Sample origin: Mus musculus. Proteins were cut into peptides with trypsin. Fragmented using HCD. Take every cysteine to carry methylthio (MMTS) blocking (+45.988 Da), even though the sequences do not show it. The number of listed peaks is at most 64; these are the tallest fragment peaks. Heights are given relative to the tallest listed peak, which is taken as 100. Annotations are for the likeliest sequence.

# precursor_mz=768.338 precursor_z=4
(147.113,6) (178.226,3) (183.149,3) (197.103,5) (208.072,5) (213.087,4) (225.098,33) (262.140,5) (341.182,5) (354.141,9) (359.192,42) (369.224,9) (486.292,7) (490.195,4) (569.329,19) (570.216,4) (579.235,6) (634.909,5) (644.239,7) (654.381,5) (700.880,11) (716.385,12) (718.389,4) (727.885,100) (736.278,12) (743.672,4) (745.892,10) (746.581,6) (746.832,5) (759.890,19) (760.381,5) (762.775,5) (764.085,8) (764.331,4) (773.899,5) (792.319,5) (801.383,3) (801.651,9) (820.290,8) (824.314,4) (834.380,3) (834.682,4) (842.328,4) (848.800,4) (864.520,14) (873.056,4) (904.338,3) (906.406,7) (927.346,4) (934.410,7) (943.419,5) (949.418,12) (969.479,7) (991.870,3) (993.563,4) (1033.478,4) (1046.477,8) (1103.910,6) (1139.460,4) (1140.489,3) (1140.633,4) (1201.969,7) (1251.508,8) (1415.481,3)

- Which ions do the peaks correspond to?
  147.113 -> y1, 262.140 -> y2, 359.192 -> y3, 569.329 -> y5, 864.520 -> y8, 993.563 -> y9, 1140.633 -> y10, 716.385 -> y13(2+), 773.899 -> y14(2+), 1046.477 -> y19(2+), 743.672 -> y20(3+), 834.380 -> y24(3+), 906.406 -> y26(3+), 949.418 -> y27(3+), 746.581 -> y28(4+), 225.098 -> b2, 354.141 -> b3, 570.216 -> b5, 842.328 -> b9, 490.195 -> b10(2+), 762.775 -> b15(2+), 820.290 -> b16(2+), 848.800 -> b17(2+), 644.239 -> b19(3+), 1103.910 -> b21(2+), 736.278 -> b21(3+), 1201.969 -> b23(2+), 801.651 -> b23(3+), 1251.508 -> b24(2+), 834.682 -> b24(3+), 341.182 -> y3-18, 824.314 -> b9-18, 197.103 -> a2, 764.085 -> prec-17(4+), 213.087 -> internal PD, 746.832 -> y28(4+)+i, 764.331 -> prec-17(4+)+i

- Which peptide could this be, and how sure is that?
  1. SHETDGGSAHGDEEDDGPHFEPVVPLPDK (prob. 0.99)